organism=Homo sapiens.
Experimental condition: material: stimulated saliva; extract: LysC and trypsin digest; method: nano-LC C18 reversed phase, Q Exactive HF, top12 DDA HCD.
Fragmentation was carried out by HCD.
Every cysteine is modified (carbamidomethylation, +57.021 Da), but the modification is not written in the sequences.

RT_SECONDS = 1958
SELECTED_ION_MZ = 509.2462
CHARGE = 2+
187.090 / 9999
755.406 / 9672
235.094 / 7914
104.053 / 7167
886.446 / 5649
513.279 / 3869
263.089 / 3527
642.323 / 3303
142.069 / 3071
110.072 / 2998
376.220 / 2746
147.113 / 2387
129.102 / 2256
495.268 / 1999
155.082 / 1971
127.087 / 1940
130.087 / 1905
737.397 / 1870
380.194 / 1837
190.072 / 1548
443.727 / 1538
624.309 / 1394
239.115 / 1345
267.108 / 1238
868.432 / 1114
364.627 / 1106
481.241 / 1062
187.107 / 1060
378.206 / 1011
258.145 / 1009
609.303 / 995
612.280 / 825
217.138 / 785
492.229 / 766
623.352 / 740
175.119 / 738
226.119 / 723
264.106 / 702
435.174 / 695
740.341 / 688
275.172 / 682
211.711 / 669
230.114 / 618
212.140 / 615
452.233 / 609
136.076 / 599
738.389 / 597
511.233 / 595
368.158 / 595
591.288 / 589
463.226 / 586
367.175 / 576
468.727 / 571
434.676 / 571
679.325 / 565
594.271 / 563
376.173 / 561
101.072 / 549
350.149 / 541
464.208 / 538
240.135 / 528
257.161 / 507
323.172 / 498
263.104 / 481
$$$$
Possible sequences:
* MMLEHTQK - 0.99
PTMs: none; Chemical formula: C42H72N12O13S2; Cleavages seen: 7 of 7; Protein: Guanylate-binding protein 6 (GBP6, Q6ZN66); Taxon: Homo sapiens; Order not shown by the fragments: none
Fragment assignments:
| m/z | ion |
|---|---|
| 755.406 | y6 |
| 235.094 | a2 |
| 104.053 | Imm-M |
| 886.446 | y7 |
| 513.279 | y4 |
| 263.089 | b2 |
| 642.323 | y5 |
| 110.072 | Imm-H |
| 376.220 | y3 |
| 147.113 | y1 |
| 129.102 | y1-H2O |
| 495.268 | y4-H2O |
| 130.087 | y1-NH3 |
| 737.397 | y6-H2O |
| 380.194 | internal-LEH |
| 443.727 | y7(2+) |
| 624.309 | y5-H2O |
| 239.115 | internal-HT |
| 267.108 | internal-EH |
| 868.432 | y7-H2O |
| 481.241 | internal-LEHT |
| 378.206 | y6(2+) |
| 258.145 | y2-NH3 |
| 275.172 | y2 |
| 230.114 | internal-TQ |
| 511.233 | internal-MLEH |
| 368.158 | internal-EHT |
| 367.175 | internal-HTQ |
| 376.173 | b3 |
| 101.072 | Imm-Q |
| 350.149 | internal-EHT-H2O |
| 257.161 | y2-H2O |